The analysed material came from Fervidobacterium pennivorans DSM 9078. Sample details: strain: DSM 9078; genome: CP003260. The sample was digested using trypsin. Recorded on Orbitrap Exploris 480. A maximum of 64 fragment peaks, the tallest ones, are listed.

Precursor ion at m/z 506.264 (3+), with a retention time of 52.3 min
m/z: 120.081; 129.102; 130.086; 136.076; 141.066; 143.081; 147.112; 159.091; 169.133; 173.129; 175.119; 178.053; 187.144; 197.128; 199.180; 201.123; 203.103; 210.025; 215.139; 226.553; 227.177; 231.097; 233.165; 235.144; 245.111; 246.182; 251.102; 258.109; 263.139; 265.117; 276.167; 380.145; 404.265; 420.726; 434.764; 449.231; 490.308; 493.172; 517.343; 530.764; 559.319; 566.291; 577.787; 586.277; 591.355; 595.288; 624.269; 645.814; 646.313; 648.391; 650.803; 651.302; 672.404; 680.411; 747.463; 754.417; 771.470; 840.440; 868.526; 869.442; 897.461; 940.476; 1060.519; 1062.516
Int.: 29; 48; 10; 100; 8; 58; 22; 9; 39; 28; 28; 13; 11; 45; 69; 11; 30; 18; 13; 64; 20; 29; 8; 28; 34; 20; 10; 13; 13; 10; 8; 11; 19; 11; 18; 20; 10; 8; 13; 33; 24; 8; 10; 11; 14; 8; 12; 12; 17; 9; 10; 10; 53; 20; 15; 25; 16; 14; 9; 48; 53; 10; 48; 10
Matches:
1. LLTEYGC(+57.02)YIKTR, probability 99%
Modified residues: carbamidomethylation on C7 | Formula: C68H109N17O20S | Cleavages seen: 10 of 11 | Precursor neutral mass: 1515.770 Da
Matched peaks: 136.076 = Imm-Y, 175.119 = y1, 199.180 = a2, 227.177 = b2, 276.167 = y2, 404.265 = y3, 420.726 = y6++, 449.231 = y7++, 517.343 = y4, 530.764 = y8++, 586.277 = y9-H2O++, 595.288 = y9++, 645.814 = y10++, 646.313 = y10++ 13C, 680.411 = y5, 840.440 = y6, 897.461 = y7, 1060.519 = y8
Further peaks fit a co-eluting peptide: AADYTMLVK (2+), giving 143.081 = b2, 147.112 = y1, 246.182 = y2, 258.109 = b3, 490.308 = y4, 591.355 = y5, 754.417 = y6, 869.442 = y7, 940.476 = y8